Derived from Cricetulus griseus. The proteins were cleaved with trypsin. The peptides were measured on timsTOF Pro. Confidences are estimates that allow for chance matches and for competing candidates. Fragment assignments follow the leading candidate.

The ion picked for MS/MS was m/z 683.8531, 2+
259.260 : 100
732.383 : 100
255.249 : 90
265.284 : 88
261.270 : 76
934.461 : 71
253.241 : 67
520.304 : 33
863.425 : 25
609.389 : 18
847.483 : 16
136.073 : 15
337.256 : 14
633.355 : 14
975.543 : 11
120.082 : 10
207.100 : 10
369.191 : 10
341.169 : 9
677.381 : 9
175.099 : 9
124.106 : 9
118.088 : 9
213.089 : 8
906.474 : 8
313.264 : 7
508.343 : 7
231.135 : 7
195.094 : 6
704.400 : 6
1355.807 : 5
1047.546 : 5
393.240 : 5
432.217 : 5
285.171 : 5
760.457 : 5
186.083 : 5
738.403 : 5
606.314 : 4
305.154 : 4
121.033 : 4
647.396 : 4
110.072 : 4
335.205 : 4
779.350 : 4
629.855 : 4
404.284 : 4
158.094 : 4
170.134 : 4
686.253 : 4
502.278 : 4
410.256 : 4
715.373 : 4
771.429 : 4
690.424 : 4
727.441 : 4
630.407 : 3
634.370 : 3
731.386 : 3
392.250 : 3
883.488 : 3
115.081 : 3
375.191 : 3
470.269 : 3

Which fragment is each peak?
mz,ion
732.383,b4
934.461,b6
520.304,b2
863.425,b5
118.088,y1
1047.546,b7
392.250,b1

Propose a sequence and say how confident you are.
(+304.21)-SQPDMAIMAV [very strong, 99%]

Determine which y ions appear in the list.
y1.